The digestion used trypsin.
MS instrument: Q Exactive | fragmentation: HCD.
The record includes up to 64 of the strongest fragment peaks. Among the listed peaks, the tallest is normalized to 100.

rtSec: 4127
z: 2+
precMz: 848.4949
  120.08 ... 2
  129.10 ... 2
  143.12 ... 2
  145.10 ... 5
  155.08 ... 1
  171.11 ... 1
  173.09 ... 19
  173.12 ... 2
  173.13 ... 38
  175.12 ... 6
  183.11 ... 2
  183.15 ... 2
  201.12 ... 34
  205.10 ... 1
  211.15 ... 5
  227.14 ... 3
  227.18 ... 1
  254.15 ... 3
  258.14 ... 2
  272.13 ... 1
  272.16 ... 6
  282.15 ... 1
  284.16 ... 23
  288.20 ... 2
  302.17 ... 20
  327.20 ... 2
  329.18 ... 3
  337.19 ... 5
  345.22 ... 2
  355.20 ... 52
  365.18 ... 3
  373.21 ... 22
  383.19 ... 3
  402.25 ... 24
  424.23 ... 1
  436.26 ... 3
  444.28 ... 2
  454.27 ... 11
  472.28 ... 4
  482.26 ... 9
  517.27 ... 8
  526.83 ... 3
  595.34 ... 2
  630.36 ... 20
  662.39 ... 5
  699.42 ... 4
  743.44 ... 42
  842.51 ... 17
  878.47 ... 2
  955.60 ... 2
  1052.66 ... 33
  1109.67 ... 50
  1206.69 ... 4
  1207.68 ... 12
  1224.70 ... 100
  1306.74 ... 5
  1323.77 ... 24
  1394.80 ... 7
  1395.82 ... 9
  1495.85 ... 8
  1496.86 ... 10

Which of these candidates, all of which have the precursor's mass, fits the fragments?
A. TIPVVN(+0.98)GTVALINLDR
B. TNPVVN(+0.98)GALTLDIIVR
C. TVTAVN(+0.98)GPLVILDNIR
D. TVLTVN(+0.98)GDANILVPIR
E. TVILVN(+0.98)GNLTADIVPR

Option C, TVTAVN(+0.98)GPLVILDNIR.

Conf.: secure, 99%
Fragment matches:
175.12  y1+
288.20  y2+
402.25  y3+
517.27  y4+
630.36  y5+
743.44  y6+
842.51  y7+
955.60  y8+
1052.66  y9+
526.83  y9++
1109.67  y10+
1224.70  y11+
1323.77  y12+
662.39  y12++
1394.80  y13+
1495.85  y14+
201.12  b2+
302.17  b3+
373.21  b4+
472.28  b5+
1206.69  y11-H2O+
1306.74  y12-NH3+
183.11  b2-H2O+
284.16  b3-H2O+
355.20  b4-H2O+
454.27  b5-H2O+
173.13  a2+
345.22  a4+
444.28  a5+
143.12  internal-AV-CO
145.10  internal-TA-CO
155.08  internal-GP
171.11  internal-AV
173.09  internal-TA
183.15  internal-PL-CO
211.15  internal-PL
227.18  internal-IL
254.15  internal-VTA-H2O
272.16  internal-VTA
383.19  internal-N(+0.98)GPL
1496.86  y14+ iso1